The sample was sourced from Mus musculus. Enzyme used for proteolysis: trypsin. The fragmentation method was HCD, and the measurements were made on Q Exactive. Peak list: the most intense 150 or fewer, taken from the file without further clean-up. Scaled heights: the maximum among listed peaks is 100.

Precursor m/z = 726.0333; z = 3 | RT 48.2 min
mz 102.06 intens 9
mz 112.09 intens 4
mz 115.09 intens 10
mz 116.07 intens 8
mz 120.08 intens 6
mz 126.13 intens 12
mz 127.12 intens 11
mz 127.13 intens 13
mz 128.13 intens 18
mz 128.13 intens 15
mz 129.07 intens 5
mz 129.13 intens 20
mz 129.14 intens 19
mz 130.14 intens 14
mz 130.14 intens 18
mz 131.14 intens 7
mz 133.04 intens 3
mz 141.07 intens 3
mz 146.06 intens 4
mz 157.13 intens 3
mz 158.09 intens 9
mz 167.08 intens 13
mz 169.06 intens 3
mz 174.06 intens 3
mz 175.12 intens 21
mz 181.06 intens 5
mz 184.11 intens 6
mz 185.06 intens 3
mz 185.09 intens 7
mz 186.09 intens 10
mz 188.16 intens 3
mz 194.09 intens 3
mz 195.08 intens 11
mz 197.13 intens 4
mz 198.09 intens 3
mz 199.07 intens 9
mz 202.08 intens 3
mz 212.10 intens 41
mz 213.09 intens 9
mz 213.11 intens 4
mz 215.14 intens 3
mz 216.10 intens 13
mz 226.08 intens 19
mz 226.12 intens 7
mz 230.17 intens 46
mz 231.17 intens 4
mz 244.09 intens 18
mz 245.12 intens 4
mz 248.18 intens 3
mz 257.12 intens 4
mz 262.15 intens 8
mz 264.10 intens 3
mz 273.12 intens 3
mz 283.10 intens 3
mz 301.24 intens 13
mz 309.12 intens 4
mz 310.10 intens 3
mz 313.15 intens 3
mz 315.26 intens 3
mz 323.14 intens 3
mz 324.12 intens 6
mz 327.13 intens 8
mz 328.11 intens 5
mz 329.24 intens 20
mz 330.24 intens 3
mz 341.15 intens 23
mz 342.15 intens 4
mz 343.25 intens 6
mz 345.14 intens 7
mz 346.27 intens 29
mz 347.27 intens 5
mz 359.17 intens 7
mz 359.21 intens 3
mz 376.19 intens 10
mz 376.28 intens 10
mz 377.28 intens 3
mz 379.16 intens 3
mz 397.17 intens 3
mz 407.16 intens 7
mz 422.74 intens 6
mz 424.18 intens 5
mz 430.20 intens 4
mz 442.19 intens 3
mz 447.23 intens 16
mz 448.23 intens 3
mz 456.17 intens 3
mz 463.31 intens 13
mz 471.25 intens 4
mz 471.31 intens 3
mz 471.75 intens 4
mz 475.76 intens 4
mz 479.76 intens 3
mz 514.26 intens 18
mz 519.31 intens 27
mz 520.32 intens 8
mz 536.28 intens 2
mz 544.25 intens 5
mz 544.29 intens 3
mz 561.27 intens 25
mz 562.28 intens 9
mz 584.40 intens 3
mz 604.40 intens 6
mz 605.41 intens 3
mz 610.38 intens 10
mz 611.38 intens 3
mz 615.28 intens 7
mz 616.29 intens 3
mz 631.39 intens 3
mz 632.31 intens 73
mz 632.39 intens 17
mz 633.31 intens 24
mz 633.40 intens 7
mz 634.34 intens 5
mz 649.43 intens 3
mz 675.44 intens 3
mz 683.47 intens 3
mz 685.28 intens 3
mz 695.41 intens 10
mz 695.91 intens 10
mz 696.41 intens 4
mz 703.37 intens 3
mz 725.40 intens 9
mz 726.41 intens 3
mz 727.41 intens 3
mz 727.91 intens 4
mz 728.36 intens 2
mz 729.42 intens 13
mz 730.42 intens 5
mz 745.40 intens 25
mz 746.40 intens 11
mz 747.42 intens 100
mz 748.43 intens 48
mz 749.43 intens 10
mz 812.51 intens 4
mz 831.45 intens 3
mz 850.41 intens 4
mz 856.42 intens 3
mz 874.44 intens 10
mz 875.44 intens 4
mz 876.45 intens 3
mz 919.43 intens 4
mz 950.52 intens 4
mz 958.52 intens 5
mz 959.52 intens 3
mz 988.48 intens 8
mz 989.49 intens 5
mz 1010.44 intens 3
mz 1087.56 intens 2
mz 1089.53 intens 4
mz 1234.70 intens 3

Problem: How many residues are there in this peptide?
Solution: A total of 17 residues.

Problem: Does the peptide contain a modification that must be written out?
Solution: Yes, it has a TMT 6/10/11-plex tag on the N-terminus and oxidation to kynurenine on W2.

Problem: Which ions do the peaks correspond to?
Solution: 747.42 b4, 632.31 y6, 748.43 b4 isotope, 230.17 cleaved tag, 212.10 int. PN, 519.31 b2, 745.40 y7, 561.27 y5, 633.31 y6 isotope, 341.15 int. PNE, 175.12 y1, 129.13 reporter, 329.24 b1, 226.08 int. NE-H2O, 129.14 reporter, 128.13 reporter, 130.14 reporter, 244.09 int. NE, 632.39 b3, 447.23 y4, 128.13 reporter, 130.14 reporter, 301.24 a1, 127.13 reporter, 216.10 int. TN, 729.42 b4-H2O, 126.13 reporter, 127.12 reporter, 746.40 y7 isotope, 749.43 b4 2nd isotope, 376.19 y3, 874.44 y8, 186.09 int. AN, 562.28 y5 isotope, 213.09 int. DP, 158.09 y1-NH3, 102.06 imm E, 520.32 b2 isotope, 988.48 y9, 262.15 y2, 327.13 int. DPN, 131.14 reporter, 345.14 int. NET, 615.28 y6-NH3, 359.17 y3-NH3, 185.09 int. DP-CO, 633.40 b3 isotope, 184.11 int. PN-CO, 604.40 a3, 730.42 b4-H2O isotope, 544.25 y5-NH3, 958.52 b6, 989.49 y9 isotope, 342.15 int. PNE isotope, 875.44 y8 isotope, 231.17 cleaved tag isotope, 245.12 y2-NH3, 112.09 imm R-NH3, 430.20 y4-NH3, 213.11 int. PN isotope, 1089.53 y10, 257.12 int. ANA, 685.28 int. PNETNE, 330.24 b1 isotope, 856.42 y8-H2O, 456.17 int. DPNE, 198.09 int. TN-H2O, 876.45 y8 2nd isotope, 605.41 a3 isotope, 959.52 b6 isotope, 202.08 int. NS, 323.14 int. PNE-H2O, 442.19 int. PNET, 616.29 y6-NH3 isotope, 273.12 int. ANS, 728.36 y7-NH3, 1087.56 b7

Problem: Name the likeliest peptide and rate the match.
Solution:
* (+229.16)-VW(+3.99)LDPNETNEIANANSR 0.90

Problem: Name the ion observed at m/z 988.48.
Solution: The m/z 988.48 peak is y9, meaning the last 9 residues (NEIANANSR), charge 1+.

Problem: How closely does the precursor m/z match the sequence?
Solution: Referenced to the computed m/z of 726.0326, the error is +1.0 ppm.

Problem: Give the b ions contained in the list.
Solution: b1, b2, b3, b4, b6 and b7.